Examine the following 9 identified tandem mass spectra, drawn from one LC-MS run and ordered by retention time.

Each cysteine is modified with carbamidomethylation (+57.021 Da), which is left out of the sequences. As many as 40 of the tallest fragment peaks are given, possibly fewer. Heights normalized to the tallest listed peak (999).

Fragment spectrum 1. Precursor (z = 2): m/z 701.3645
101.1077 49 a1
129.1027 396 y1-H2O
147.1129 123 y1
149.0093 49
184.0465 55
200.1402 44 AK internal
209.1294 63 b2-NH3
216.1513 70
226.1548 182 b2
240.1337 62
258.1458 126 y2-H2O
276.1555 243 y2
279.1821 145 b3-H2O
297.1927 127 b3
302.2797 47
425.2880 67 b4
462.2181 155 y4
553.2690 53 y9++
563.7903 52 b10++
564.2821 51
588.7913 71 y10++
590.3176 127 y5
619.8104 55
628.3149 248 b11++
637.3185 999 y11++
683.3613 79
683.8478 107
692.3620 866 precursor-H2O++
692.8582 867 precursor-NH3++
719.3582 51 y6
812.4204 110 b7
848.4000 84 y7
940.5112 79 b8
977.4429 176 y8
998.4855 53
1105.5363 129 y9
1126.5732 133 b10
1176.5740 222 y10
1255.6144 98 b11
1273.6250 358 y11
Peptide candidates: {"KPAKEEEKGEEK": "99%"}
Modified residues: none
Chemical formula: C59H100N16O23
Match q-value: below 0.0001
Source protein: NAD(P)-binding domain-containing protein (Esi_0120_0054, D7FIH3)
Protein's organism: Ectocarpus siliculosus

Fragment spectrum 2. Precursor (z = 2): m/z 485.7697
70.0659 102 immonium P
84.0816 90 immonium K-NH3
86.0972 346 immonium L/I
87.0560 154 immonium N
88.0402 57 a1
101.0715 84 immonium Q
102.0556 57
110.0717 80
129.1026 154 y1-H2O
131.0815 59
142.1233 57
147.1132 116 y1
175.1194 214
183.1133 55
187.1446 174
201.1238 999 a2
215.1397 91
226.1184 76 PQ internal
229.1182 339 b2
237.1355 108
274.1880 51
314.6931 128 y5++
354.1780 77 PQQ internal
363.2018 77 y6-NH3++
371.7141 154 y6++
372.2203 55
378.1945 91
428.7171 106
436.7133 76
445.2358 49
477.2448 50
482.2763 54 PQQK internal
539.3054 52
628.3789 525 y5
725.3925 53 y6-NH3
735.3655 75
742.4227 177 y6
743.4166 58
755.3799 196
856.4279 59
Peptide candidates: {"DLNPQQKK": "90%"}
Modified residues: none
Chemical formula: C41H71N13O14
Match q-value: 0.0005
Source protein: Uncharacterized protein (Esi_0020_0174, D8LI04)
Protein's organism: Ectocarpus siliculosus

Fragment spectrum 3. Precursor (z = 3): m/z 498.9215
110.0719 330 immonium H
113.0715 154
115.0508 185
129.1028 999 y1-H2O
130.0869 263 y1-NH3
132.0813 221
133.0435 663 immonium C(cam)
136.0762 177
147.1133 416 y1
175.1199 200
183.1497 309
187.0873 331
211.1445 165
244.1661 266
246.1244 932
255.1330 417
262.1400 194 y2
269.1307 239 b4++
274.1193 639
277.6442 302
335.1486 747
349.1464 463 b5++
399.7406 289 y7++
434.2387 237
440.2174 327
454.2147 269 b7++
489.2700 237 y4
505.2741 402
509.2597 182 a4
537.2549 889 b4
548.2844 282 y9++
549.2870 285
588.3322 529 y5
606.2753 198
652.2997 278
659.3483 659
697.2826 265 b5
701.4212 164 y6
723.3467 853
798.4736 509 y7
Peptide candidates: {"NREHCPIVNLDK": "99%"}
Modified residues: only the fixed ones
Chemical formula: C62H103N21O20S
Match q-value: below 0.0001
Source protein: Large ribosomal subunit protein uL15/eL18 domain-containing protein (Esi_0032_0042, D7FX12)
Protein's organism: Ectocarpus siliculosus

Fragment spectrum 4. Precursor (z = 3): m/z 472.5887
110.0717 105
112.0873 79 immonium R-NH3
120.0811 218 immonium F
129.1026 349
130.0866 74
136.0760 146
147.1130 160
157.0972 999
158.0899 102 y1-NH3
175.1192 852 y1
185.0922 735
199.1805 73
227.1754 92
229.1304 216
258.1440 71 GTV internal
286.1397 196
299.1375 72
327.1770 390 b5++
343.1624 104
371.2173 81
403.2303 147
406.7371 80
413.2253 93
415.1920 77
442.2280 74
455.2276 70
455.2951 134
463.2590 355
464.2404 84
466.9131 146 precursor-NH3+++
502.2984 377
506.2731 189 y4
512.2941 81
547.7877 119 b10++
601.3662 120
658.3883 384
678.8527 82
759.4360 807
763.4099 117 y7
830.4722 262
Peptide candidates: {"RQRPDGTVPSFR": "90%"}
Modified residues: none
Chemical formula: C60H98N22O18
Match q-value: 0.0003
Source protein: Rab11B, RAB family GTPase (Rab11B, D7G6B4)
Protein's organism: Ectocarpus siliculosus

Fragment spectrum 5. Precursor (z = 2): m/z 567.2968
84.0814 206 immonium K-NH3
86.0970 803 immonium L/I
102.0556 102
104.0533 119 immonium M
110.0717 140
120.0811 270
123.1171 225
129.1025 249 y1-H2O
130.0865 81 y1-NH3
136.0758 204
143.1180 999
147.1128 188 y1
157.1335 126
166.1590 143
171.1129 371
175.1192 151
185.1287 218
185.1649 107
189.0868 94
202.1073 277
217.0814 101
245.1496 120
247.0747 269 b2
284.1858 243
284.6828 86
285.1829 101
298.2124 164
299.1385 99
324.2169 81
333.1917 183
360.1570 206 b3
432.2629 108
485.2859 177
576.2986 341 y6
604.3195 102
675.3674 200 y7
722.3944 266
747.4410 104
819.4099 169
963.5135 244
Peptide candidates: {"MDLVVPTSSGK": "99%"}
Modified residues: none
Chemical formula: C48H84N12O17S
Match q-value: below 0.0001
Source protein: Hydroperoxide bicyclase CYP5164A3, mitochondrial (HPB, D8LQS7)
Protein's organism: Ectocarpus siliculosus

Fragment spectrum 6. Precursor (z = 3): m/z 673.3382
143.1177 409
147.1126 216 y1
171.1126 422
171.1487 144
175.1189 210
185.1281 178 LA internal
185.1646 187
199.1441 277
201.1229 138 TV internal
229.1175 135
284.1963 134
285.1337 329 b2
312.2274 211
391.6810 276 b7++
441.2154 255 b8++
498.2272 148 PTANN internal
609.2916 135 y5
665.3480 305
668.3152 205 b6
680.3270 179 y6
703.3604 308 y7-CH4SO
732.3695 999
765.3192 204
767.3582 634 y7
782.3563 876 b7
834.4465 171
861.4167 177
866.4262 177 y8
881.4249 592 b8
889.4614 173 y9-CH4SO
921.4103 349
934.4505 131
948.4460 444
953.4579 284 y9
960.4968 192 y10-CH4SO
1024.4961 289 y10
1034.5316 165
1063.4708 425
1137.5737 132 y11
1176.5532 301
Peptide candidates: {"FHPTANNVLASVSADM(+15.99)TVK": "99%"}
Modified residues: oxidation on M16
Chemical formula: C87H140N24O29S
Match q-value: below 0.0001
Source protein: Coronin (Esi_0099_0034, D8LU94)
Protein's organism: Ectocarpus siliculosus
Apparently also in the isolation window: AVLDSEPSMEIR, charge 2, m/z 673.83; its peaks: 171.1126 is b2 | 175.1189 is y1 | 284.1963 is b3 | 732.3695 is y6 | 861.4167 is y7 | 948.4460 is y8 | 1063.4708 is y9 | 1176.5532 is y10

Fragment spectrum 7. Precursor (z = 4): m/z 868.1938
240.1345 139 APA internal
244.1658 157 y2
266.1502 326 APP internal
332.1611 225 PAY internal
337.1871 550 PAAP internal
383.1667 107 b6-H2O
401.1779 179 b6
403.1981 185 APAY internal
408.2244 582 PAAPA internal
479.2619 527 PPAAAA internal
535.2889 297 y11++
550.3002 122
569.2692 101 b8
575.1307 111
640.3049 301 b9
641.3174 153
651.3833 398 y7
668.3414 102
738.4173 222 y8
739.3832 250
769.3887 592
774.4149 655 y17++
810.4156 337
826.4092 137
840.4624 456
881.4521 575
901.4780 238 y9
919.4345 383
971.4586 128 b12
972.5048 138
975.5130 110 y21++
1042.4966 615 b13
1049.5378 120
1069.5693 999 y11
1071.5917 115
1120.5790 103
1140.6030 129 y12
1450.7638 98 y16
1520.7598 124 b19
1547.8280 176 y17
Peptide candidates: {"ASGGGAPAAPAYAPPAAAAPAYAPPAAAAPAYSPPAAAPK": "90%"}
Modified residues: none
Chemical formula: C160H237N41O46
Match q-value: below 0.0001
Source protein: Uncharacterized protein (Esi_0048_0111, D7G2R0)
Protein's organism: Ectocarpus siliculosus

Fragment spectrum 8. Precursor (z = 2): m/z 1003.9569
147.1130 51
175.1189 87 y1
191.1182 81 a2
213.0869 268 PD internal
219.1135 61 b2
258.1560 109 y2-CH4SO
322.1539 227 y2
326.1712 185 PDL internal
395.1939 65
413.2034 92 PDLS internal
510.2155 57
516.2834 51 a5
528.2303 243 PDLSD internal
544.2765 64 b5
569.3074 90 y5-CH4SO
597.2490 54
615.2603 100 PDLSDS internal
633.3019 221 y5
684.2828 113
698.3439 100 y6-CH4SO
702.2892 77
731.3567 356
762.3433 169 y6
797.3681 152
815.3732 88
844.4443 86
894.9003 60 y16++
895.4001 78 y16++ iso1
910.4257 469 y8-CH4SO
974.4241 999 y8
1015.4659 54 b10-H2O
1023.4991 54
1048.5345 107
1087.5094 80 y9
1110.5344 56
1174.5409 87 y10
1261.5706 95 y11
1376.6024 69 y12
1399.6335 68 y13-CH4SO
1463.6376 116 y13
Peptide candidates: {"AFPDLSDSSIPDEPVDM(+15.99)R": "99%"}
Modified residues: oxidation on M17
Chemical formula: C85H131N21O33S
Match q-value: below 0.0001
Source protein: WSC domain-containing protein (Esi_0135_0043, D7FJN8)
Protein's organism: Ectocarpus siliculosus

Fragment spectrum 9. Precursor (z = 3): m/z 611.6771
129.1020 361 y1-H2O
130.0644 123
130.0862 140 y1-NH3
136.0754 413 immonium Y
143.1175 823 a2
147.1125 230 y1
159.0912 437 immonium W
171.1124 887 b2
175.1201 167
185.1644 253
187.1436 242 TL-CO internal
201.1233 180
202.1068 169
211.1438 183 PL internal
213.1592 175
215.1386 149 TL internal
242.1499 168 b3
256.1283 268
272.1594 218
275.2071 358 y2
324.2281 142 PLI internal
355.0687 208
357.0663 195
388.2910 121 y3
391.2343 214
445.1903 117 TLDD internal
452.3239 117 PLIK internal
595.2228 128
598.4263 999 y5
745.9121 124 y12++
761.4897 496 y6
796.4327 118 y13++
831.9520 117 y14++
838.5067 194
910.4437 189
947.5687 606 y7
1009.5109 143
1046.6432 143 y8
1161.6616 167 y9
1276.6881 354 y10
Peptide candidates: {"VAATTLDDVWYPLIKK": "99%"}
Modified residues: none
Chemical formula: C87H137N19O24
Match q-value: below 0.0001
Source protein: E3 UFM1-protein ligase 1-like N-terminal domain-containing protein (Esi_0098_0081, D7G9I2)
Protein's organism: Ectocarpus siliculosus

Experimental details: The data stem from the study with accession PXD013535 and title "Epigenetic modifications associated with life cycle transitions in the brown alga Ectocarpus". This sample is of Ectocarpus siliculosus origin. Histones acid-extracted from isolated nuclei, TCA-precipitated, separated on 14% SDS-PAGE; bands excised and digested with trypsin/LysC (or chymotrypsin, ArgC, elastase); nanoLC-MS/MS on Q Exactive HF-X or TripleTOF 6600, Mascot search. Experimental condition: strain: Ec32; material: histones from isolated nuclei; extract: acid-extracted histones, SDS-PAGE gel band, protease digest. The peptides result from digestion with trypsin. Note that the data were acquired on Q Exactive HF-X with HCD fragmentation.